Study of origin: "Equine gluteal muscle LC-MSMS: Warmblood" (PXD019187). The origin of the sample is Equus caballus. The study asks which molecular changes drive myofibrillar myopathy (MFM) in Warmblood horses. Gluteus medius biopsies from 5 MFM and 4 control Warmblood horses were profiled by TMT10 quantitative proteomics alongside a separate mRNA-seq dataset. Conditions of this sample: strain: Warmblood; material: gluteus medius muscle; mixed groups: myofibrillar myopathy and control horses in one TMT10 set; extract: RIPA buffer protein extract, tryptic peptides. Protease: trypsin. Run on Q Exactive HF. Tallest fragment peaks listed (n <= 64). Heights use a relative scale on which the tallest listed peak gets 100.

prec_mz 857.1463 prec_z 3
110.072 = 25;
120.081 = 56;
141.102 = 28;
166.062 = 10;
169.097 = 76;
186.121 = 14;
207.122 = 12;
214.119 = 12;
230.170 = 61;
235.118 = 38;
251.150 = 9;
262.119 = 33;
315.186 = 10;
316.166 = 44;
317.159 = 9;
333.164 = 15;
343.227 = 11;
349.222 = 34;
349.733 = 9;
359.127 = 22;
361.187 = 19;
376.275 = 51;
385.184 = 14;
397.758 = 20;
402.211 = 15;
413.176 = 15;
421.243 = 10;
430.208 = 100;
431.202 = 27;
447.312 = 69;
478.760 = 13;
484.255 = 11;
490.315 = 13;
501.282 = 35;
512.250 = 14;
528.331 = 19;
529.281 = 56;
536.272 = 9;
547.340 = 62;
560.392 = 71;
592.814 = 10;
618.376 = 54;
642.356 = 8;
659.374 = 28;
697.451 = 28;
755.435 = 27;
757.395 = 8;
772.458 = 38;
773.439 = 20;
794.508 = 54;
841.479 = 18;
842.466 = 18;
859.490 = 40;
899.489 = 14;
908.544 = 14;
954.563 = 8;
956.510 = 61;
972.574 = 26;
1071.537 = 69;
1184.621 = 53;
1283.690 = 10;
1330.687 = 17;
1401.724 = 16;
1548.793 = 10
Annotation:
  430.208 GQML internal
  560.392 y3
  447.312 y2
  230.170 tag ion
  120.081 imm. F
  794.508 y5
  376.275 y1
  859.490 b6
  772.458 b5
  659.374 b4
  697.451 y4
  755.435 b5-17
  972.574 b7
  110.072 imm. H
  397.758 y5^2
  528.331 b3
  842.466 b6-17
  841.479 b6-18
  1330.687 b10
  1401.724 b11
  908.544 y6
  899.489 y14^2
  1548.793 b12
  954.563 b7-18
Interpretation: [TMT6plex]-LGQMLSIQDDAFINPHLAK[TMT6plex] [99%]
Modifications: a TMT 6/10/11-plex tag on the N-terminus and a TMT 6/10/11-plex tag on K19 | Calculated monoisotopic mass: 2568.4140 Da | Error: +1.2 ppm | Species: Equus caballus | Measured neutral mass: 2568.417 Da | Residues the ladder does not order: L1-Q3, Q8-D10